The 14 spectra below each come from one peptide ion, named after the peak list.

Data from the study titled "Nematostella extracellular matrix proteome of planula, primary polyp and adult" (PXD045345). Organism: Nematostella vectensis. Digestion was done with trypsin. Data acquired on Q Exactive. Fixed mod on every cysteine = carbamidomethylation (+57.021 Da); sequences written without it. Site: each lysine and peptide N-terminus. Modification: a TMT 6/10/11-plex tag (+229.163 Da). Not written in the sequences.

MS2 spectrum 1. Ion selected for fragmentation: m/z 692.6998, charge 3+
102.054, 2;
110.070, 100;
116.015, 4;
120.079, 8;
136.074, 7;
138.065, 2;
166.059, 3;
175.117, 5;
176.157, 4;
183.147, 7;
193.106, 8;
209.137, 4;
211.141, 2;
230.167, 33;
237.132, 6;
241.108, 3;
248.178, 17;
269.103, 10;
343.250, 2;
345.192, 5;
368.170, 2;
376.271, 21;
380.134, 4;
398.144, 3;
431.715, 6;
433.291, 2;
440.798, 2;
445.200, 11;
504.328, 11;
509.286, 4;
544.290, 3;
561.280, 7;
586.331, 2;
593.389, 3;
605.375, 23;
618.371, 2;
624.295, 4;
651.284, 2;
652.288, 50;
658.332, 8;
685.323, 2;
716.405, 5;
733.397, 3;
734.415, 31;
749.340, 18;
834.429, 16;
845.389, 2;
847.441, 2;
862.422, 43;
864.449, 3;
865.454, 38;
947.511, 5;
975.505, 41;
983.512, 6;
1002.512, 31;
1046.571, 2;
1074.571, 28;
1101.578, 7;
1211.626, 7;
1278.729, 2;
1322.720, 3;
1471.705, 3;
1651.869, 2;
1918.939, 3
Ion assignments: {"102.054": "immonium E", "110.070": "immonium H", "120.079": "immonium F", "183.147": "internal PL-CO", "209.137": "internal VH-CO", "211.141": "internal PL", "230.167": "intact tag", "237.132": "internal VH", "241.108": "internal HM-CO", "269.103": "internal HM", "345.192": "b_1", "368.170": "internal VHM", "376.271": "y_1", "380.134": "internal HME-H2O", "398.144": "internal HME", "504.328": "y_2", "605.375": "y_3", "624.295": "a_3", "652.288": "b_3", "716.405": "y_4-H2O", "734.415": "y_4", "749.340": "b_4", "834.429": "a_5", "847.441": "y_5-H2O", "862.422": "b_5", "865.454": "y_5", "947.511": "a_6", "975.505": "b_6", "1002.512": "y_6", "1046.571": "a_7", "1074.571": "b_7", "1101.578": "y_7", "1211.626": "b_8", "1471.705": "b_10"}
Top candidate: DFCPLLVHMETQK (confidence 99%)

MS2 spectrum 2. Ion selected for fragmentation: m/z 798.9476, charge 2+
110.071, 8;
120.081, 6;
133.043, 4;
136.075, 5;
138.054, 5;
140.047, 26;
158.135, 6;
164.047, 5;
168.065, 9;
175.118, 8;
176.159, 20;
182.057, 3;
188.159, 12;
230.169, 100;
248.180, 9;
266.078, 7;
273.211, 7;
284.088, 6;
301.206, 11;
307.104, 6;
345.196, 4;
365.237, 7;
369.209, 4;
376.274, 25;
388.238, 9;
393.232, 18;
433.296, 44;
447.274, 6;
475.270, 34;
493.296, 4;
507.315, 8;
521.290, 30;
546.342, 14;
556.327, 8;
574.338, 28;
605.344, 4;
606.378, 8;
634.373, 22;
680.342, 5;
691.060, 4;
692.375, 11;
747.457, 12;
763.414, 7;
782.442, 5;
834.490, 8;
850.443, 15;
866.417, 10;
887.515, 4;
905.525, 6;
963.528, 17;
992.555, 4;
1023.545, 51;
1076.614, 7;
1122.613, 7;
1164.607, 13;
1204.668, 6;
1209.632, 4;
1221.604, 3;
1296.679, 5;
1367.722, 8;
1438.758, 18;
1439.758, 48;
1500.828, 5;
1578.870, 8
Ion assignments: {"136.075": "immonium Y", "230.169": "intact tag", "365.237": "a_1", "376.274": "y_1", "393.232": "b_1", "433.296": "y_2", "493.296": "a_2", "521.290": "b_2", "605.344": "y_4", "606.378": "a_3", "634.373": "b_3", "692.375": "y_5", "747.457": "b_4", "763.414": "y_6", "834.490": "b_5", "850.443": "y_7", "887.515": "b_6-H2O", "905.525": "b_6", "963.528": "y_8", "992.555": "b_7", "1076.614": "y_9", "1164.607": "b_9", "1204.668": "y_10"}
Top candidate: YQILSASGDGK (confidence 99%)

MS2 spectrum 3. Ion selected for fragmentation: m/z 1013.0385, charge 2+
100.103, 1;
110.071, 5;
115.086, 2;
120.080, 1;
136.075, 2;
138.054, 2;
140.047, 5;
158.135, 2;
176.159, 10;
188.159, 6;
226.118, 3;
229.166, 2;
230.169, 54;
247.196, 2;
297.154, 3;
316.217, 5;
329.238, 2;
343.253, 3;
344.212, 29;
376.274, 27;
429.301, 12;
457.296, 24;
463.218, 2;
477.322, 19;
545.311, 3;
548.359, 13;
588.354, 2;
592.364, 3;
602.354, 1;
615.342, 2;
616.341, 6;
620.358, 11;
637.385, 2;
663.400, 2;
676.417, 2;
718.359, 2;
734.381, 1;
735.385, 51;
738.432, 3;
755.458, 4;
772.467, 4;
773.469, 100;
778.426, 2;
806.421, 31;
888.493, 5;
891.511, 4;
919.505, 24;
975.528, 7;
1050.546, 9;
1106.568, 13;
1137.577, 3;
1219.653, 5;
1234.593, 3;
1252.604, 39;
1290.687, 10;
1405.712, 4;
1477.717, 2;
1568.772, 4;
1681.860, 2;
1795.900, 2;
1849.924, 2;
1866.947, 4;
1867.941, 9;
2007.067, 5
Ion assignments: {"136.075": "immonium Y", "226.118": "internal PQ", "230.169": "intact tag", "297.154": "internal PQA", "316.217": "a_1", "344.212": "b_1", "376.274": "y_1", "429.301": "a_2", "457.296": "b_2", "463.218": "internal LYDA", "477.322": "y_2", "548.359": "y_3", "592.364": "a_3", "602.354": "b_3-H2O", "620.358": "b_3", "676.417": "y_4", "718.359": "b_4-NH3", "735.385": "b_4", "755.458": "y_5-H2O", "773.469": "y_5", "778.426": "a_5", "806.421": "b_5", "888.493": "y_6", "891.511": "a_6", "919.505": "b_6", "975.528": "y_7", "1050.546": "b_7", "1106.568": "y_8", "1137.577": "b_8", "1219.653": "y_9", "1234.593": "b_9-H2O", "1252.604": "b_9", "1290.687": "y_10", "1405.712": "y_11", "1477.717": "b_11", "1568.772": "y_12", "1681.860": "y_13"}
Top candidate: NLYDAIMSDPQATK (confidence 99%)

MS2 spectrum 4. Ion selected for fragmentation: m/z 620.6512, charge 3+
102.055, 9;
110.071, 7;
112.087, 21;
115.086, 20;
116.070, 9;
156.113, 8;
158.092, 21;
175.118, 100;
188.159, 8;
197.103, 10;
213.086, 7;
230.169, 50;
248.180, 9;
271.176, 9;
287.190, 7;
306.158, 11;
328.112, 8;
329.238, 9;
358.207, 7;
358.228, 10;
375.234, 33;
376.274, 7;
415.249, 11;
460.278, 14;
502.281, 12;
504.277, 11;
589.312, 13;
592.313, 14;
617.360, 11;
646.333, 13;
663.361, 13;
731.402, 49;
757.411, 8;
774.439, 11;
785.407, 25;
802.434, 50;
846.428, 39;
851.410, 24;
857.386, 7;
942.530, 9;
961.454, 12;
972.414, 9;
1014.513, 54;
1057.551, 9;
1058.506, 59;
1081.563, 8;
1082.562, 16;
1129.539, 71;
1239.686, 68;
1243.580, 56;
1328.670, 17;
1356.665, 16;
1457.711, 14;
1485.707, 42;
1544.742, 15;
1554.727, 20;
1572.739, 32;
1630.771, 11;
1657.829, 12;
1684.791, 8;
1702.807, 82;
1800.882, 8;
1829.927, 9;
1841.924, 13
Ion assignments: {"102.055": "immonium E", "112.087": "immonium R-NH3", "158.092": "y_1-NH3", "175.118": "y_1", "213.086": "internal PD", "230.169": "intact tag", "271.176": "y_2-NH3", "287.190": "b_1", "328.112": "internal PDD", "358.207": "y_3-NH3", "375.234": "y_3", "415.249": "b_2", "502.281": "b_3", "504.277": "y_4", "589.312": "b_4", "617.360": "y_5", "646.333": "b_5", "731.402": "y_6", "774.439": "a_6", "785.407": "b_6-NH3", "802.434": "b_6", "846.428": "y_7", "961.454": "y_8", "1014.513": "b_8", "1058.506": "y_9", "1129.539": "b_9", "1243.580": "b_10", "1328.670": "a_11", "1356.665": "b_11", "1457.711": "a_12", "1485.707": "b_12", "1544.742": "a_13", "1554.727": "b_13-H2O", "1572.739": "b_13"}
Top candidate: GQSSGRPDDNIESLR (confidence 99%)

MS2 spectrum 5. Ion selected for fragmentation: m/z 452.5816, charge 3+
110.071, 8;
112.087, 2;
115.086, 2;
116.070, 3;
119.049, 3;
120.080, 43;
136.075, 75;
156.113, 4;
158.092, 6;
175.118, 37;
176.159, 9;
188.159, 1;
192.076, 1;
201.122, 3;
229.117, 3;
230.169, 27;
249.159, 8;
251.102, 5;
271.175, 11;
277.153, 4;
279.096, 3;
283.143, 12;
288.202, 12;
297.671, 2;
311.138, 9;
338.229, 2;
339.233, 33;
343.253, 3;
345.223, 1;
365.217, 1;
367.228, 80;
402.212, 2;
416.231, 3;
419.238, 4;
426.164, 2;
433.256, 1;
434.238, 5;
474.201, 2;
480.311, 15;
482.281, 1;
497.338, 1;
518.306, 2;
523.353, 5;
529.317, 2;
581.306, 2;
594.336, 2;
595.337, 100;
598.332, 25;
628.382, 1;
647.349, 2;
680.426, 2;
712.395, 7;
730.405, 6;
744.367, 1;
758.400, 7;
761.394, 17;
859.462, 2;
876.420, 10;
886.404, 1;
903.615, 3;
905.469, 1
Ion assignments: {"110.071": "immonium H", "112.087": "immonium R-NH3", "120.080": "immonium F", "136.075": "immonium Y", "158.092": "y_1-NH3", "175.118": "y_1", "201.122": "internal LD-CO", "229.117": "internal LD", "230.169": "intact tag", "249.159": "internal YL-CO", "251.102": "internal DY-CO", "271.175": "y_2-NH3", "277.153": "internal YL", "279.096": "internal DY", "283.143": "internal YF-CO", "288.202": "y_2", "311.138": "internal YF", "339.233": "a_1", "367.228": "b_1", "426.164": "internal DYF", "433.256": "y_3-H2O", "434.238": "y_3-NH3", "474.201": "internal YFY", "480.311": "b_2", "581.306": "y_4-NH3", "595.337": "b_3", "598.332": "y_4", "730.405": "a_4", "744.367": "y_5-NH3", "758.400": "b_4", "761.394": "y_5", "876.420": "y_6", "905.469": "b_5"}
Top candidate: HLDYFYLR (confidence 99%)

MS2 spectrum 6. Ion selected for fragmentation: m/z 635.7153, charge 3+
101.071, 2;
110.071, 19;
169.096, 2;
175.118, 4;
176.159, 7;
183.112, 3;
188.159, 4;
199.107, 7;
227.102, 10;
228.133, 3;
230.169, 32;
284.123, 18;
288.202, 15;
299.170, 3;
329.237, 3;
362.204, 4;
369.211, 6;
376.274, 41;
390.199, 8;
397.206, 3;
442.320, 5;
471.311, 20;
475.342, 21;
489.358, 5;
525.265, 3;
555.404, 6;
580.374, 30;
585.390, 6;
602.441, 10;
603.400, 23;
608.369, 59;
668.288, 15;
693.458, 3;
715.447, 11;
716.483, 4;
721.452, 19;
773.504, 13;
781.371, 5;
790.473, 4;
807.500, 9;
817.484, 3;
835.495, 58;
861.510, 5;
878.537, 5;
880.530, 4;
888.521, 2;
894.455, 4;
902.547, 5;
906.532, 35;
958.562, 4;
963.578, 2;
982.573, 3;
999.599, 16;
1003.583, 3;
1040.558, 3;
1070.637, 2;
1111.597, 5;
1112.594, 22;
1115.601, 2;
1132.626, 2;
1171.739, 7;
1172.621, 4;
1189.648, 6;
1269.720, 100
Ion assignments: {"101.071": "immonium Q", "110.071": "immonium H", "169.096": "internal AP", "199.107": "internal PE-CO", "227.102": "internal PE", "228.133": "internal LN", "230.169": "intact tag", "284.123": "internal PEG", "299.170": "internal LNA", "376.274": "y_1", "397.206": "internal PEGI", "471.311": "b_2", "475.342": "y_2", "525.265": "internal PEGIQ", "580.374": "a_3", "585.390": "y_3-H2O", "603.400": "y_3", "608.369": "b_3", "693.458": "a_4", "716.483": "y_4", "721.452": "b_4", "773.504": "y_5", "807.500": "a_5", "817.484": "b_5-H2O", "835.495": "b_5", "878.537": "a_6", "888.521": "b_6-H2O", "902.547": "y_6", "906.532": "b_6", "982.573": "y_7-NH3", "999.599": "y_7", "1003.583": "b_7", "1070.637": "y_8", "1115.601": "b_8-NH3", "1132.626": "b_8", "1172.621": "b_9-NH3", "1189.648": "b_9"}
Top candidate: QLHLNAPEGIQVK (confidence 99%)

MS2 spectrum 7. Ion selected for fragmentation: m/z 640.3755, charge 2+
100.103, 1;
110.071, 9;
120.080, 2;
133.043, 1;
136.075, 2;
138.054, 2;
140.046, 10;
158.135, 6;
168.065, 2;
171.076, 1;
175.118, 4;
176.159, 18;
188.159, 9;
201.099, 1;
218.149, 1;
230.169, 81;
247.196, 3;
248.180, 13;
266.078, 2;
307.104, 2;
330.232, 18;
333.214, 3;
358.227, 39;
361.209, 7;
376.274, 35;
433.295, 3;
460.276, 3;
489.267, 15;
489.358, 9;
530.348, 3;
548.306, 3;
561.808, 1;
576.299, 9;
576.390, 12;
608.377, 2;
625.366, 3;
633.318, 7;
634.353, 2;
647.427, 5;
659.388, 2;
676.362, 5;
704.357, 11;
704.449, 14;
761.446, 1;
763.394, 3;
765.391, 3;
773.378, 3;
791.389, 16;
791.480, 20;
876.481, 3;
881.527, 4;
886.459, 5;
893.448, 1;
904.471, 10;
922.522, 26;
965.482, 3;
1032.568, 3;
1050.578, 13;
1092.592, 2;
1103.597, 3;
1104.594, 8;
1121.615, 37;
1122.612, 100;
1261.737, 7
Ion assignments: {"230.169": "intact tag", "330.232": "a_1", "358.227": "b_1", "376.274": "y_1", "489.267": "b_2", "489.358": "y_2", "548.306": "a_3", "576.299": "b_3", "576.390": "y_3", "633.318": "b_4", "647.427": "y_4", "676.362": "a_5", "704.357": "b_5", "704.449": "y_5", "763.394": "a_6", "773.378": "b_6-H2O", "791.389": "b_6", "791.480": "y_6", "876.481": "a_7", "886.459": "b_7-H2O", "904.471": "b_7", "922.522": "y_7"}
Top candidate: QMSGASIK (confidence 99%)

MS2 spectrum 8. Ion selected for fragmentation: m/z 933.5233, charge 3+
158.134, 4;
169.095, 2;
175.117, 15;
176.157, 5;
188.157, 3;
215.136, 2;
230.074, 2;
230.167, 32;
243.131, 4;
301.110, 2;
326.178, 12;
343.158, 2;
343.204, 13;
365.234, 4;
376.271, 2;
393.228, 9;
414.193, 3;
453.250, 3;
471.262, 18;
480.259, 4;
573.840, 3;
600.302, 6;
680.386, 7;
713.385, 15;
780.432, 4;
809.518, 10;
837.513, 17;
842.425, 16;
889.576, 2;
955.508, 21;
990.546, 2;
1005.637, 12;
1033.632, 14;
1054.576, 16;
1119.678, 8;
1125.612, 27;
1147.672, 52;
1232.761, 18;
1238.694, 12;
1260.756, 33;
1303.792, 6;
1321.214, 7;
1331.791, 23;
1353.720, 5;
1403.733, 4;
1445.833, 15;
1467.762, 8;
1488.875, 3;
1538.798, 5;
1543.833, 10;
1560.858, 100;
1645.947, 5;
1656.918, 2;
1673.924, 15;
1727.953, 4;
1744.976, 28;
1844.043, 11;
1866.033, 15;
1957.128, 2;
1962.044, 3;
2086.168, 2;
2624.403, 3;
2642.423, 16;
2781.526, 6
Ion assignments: {"169.095": "internal PA", "175.117": "y_1", "215.136": "internal IE-CO", "230.074": "internal ND", "230.167": "intact tag", "243.131": "internal IE", "301.110": "internal AND", "326.178": "y_3-NH3", "343.158": "internal NDI", "343.204": "y_3", "365.234": "a_1", "393.228": "b_1", "414.193": "internal LAND", "453.250": "y_4-H2O", "471.262": "y_4", "480.259": "b_2", "600.302": "y_5", "713.385": "y_6", "809.518": "a_3", "837.513": "b_3", "842.425": "y_7", "955.508": "y_8", "1005.637": "a_5", "1033.632": "b_5", "1054.576": "y_9", "1119.678": "a_6", "1125.612": "y_10", "1147.672": "b_6", "1232.761": "a_7", "1238.694": "y_11", "1260.756": "b_7", "1303.792": "a_8", "1331.791": "b_8", "1353.720": "y_12", "1445.833": "b_9", "1467.762": "y_13", "1538.798": "y_14", "1543.833": "b_10-NH3", "1560.858": "b_10", "1656.918": "b_11-NH3", "1727.953": "b_12-NH3", "1744.976": "b_12", "1844.043": "b_13", "1957.128": "b_14", "1962.044": "y_18", "2086.168": "b_15"}
Top candidate: YSKPVNLANDIAVIELEQPAR (confidence 99%)

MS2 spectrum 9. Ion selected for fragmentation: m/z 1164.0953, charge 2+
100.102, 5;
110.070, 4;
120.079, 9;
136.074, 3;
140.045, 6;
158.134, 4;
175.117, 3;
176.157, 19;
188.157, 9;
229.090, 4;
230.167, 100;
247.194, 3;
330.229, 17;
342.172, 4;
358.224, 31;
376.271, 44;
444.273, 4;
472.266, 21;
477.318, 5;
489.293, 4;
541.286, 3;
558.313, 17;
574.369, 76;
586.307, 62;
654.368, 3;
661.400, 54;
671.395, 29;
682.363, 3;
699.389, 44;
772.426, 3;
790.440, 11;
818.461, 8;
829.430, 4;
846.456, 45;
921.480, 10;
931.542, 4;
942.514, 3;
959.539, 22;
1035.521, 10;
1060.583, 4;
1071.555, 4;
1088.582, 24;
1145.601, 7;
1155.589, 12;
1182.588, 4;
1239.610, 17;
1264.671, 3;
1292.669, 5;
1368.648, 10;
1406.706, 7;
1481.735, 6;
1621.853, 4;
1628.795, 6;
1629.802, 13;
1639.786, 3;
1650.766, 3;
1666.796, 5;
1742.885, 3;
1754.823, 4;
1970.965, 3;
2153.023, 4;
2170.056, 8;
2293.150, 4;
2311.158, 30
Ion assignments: {"120.079": "immonium F", "229.090": "internal NN", "230.167": "intact tag", "330.229": "a_1", "342.172": "internal NNI", "358.224": "b_1", "376.271": "y_1", "444.273": "a_2", "472.266": "b_2", "477.318": "y_2", "558.313": "a_3", "574.369": "y_3", "586.307": "b_3", "661.400": "y_4", "671.395": "a_4", "682.363": "b_4-NH3", "699.389": "b_4", "772.426": "y_5-H2O", "790.440": "y_5", "818.461": "a_5", "829.430": "b_5-NH3", "846.456": "b_5", "921.480": "y_6", "931.542": "a_6", "942.514": "b_6-NH3", "959.539": "b_6", "1035.521": "y_7", "1060.583": "a_7", "1071.555": "b_7-NH3", "1088.582": "b_7", "1145.601": "b_8", "1155.589": "p-NH3++", "1182.588": "y_8", "1239.610": "y_9", "1264.671": "a_9", "1292.669": "b_9", "1368.648": "y_10", "1406.706": "b_10", "1481.735": "y_11", "1628.795": "y_12", "1666.796": "b_12"}
Top candidate: QNNIFLEGFNMESPTK (confidence 90%)

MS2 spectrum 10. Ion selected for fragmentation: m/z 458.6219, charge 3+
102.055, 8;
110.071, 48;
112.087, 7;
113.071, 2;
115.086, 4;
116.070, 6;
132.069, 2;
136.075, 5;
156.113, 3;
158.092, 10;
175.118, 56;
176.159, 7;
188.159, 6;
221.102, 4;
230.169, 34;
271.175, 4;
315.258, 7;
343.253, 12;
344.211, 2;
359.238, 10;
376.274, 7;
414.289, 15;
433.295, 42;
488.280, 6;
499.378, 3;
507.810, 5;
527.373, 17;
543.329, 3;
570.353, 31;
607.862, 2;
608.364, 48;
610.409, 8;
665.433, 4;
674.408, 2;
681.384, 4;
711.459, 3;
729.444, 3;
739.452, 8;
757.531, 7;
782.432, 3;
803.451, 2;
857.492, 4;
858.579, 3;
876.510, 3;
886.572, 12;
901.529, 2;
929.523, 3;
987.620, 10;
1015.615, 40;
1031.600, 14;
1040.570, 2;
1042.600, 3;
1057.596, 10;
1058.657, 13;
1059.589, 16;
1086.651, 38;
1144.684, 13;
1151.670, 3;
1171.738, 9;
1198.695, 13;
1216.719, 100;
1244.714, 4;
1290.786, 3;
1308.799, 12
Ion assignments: {"102.055": "immonium E", "112.087": "immonium R-NH3", "158.092": "y_1-NH3", "175.118": "y_1", "230.169": "intact tag", "271.175": "y_2-NH3", "315.258": "a_1", "343.253": "b_1", "359.238": "y_3", "488.280": "y_4", "757.531": "b_3", "858.579": "a_4", "886.572": "b_4", "987.620": "a_5", "1015.615": "b_5", "1031.600": "y_7", "1058.657": "a_6", "1086.651": "b_6"}
Top candidate: LGKEEALR (confidence 99%)

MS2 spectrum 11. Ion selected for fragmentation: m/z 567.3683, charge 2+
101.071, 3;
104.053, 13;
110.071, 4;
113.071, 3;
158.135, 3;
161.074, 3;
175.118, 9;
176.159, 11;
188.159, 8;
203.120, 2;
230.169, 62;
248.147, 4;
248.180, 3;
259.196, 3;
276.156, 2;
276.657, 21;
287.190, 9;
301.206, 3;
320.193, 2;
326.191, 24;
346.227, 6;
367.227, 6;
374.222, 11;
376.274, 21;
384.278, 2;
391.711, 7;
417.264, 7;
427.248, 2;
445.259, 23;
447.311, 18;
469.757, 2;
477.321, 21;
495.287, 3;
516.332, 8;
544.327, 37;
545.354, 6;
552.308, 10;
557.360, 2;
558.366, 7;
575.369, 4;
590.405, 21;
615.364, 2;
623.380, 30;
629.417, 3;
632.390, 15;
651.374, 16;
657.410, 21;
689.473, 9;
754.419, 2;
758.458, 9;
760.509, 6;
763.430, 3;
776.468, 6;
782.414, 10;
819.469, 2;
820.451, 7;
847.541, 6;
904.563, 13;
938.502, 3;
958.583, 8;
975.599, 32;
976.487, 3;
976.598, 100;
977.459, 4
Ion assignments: {"230.169": "intact tag", "259.196": "a_1", "287.190": "b_1", "346.227": "a_2", "374.222": "b_2", "376.274": "y_1", "417.264": "a_3", "427.248": "b_3-H2O", "445.259": "b_3", "477.321": "y_2", "516.332": "a_4", "544.327": "b_4", "558.366": "p-H2O++", "590.405": "y_3", "629.417": "a_5", "657.410": "b_5", "689.473": "y_4", "758.458": "b_6", "760.509": "y_5", "847.541": "y_6"}
Top candidate: GSAVLTK (confidence 99%)

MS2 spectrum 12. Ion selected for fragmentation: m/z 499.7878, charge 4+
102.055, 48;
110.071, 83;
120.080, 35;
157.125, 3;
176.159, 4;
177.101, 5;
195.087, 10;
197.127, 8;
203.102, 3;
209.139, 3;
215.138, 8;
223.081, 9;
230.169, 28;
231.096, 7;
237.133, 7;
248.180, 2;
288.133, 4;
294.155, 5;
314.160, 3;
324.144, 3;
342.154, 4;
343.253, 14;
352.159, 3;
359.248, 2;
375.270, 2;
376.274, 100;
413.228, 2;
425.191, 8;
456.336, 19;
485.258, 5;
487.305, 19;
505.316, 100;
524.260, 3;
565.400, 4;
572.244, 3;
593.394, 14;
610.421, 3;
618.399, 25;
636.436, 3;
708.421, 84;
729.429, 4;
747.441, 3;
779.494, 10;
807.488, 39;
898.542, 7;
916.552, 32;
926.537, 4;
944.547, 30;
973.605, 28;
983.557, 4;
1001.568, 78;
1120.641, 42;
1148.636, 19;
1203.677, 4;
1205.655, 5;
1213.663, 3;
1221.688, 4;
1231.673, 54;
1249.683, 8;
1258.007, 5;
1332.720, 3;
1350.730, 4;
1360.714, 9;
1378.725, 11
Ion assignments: {"102.055": "immonium E", "110.071": "immonium H", "120.080": "immonium F", "195.087": "internal HG", "203.102": "internal TE-CO", "209.139": "internal VH-CO", "230.169": "intact tag", "231.096": "internal TE", "237.133": "internal VH", "294.155": "internal VHG", "342.154": "internal HGF", "343.253": "b_1", "352.159": "internal HDV", "359.248": "y_1-NH3", "376.274": "y_1", "456.336": "b_2", "487.305": "y_2-H2O", "505.316": "y_2", "565.400": "a_3", "593.394": "b_3", "618.399": "y_3", "708.421": "b_4", "729.429": "y_4-H2O", "747.441": "y_4", "779.494": "a_5", "807.488": "b_5", "916.552": "a_6", "926.537": "b_6-H2O", "944.547": "b_6", "983.557": "b_7-H2O", "1001.568": "b_7", "1120.641": "a_8", "1148.636": "b_8", "1221.688": "a_9", "1231.673": "b_9-H2O", "1249.683": "b_9", "1350.730": "a_10", "1360.714": "b_10-H2O", "1378.725": "b_10"}
Top candidate: ILHDVHGFTELEK (confidence 99%)

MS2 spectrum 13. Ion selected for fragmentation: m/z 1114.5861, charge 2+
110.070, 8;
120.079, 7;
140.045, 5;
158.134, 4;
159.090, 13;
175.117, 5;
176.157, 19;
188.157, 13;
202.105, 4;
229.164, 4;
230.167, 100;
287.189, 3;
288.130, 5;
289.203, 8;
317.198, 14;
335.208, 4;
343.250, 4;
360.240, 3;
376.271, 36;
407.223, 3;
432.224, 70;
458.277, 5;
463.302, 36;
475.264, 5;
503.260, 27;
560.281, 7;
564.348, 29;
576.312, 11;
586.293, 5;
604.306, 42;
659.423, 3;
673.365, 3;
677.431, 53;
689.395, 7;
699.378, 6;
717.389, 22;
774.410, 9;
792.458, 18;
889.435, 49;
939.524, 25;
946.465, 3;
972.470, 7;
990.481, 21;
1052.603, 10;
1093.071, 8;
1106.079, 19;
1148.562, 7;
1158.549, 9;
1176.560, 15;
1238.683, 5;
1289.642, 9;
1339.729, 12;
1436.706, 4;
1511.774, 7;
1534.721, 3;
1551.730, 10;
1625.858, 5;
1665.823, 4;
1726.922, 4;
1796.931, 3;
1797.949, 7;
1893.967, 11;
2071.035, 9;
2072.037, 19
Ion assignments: {"120.079": "immonium F", "159.090": "immonium W", "230.167": "intact tag", "288.130": "internal TW", "289.203": "a_1", "317.198": "b_1", "376.271": "y_1", "432.224": "b_2", "463.302": "y_2", "475.264": "a_3", "503.260": "b_3", "564.348": "y_3", "576.312": "a_4", "586.293": "b_4-H2O", "604.306": "b_4", "659.423": "y_4-H2O", "677.431": "y_4", "689.395": "a_5", "699.378": "b_5-H2O", "717.389": "b_5", "774.410": "b_6", "792.458": "y_5", "889.435": "b_7", "939.524": "y_6", "972.470": "b_8-H2O", "990.481": "b_8", "1052.603": "y_7", "1106.079": "p-NH3++", "1148.562": "a_9", "1158.549": "b_9-H2O", "1176.560": "b_9", "1238.683": "y_8", "1289.642": "b_10", "1339.729": "y_9", "1436.706": "b_11", "1511.774": "y_11", "1551.730": "b_12", "1796.931": "y_14", "1893.967": "y_15-H2O"}
Top candidate: SDATLGDTWIFDLTSK (confidence 99%)

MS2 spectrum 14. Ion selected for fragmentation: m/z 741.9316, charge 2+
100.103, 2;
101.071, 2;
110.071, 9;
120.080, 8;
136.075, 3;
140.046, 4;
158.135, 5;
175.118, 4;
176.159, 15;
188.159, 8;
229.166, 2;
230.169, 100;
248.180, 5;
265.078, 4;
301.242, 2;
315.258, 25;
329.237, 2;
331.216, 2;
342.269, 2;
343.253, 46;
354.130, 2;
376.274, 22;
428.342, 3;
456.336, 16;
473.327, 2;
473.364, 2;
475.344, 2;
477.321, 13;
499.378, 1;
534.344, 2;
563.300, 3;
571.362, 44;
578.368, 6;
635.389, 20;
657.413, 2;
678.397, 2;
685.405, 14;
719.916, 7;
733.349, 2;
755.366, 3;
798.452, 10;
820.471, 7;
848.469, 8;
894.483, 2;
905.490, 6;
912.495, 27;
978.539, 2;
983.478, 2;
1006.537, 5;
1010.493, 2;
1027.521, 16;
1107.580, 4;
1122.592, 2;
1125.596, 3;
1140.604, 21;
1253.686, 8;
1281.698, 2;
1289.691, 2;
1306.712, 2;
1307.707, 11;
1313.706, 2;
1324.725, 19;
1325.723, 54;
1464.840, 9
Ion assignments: {"136.075": "immonium Y", "230.169": "intact tag", "315.258": "a_1", "343.253": "b_1", "376.274": "y_1", "428.342": "a_2", "456.336": "b_2", "477.321": "y_2", "571.362": "b_3", "578.368": "y_3", "635.389": "y_4", "657.413": "a_4", "685.405": "b_4", "798.452": "y_5", "820.471": "a_5", "848.469": "b_5", "894.483": "y_6-H2O", "905.490": "b_6", "912.495": "y_6", "978.539": "a_7", "1006.537": "b_7", "1010.493": "y_7-NH3", "1027.521": "y_7", "1107.580": "b_8", "1122.592": "y_8-H2O", "1140.604": "y_8"}
Top candidate: IIDNYGTTK (confidence 99%)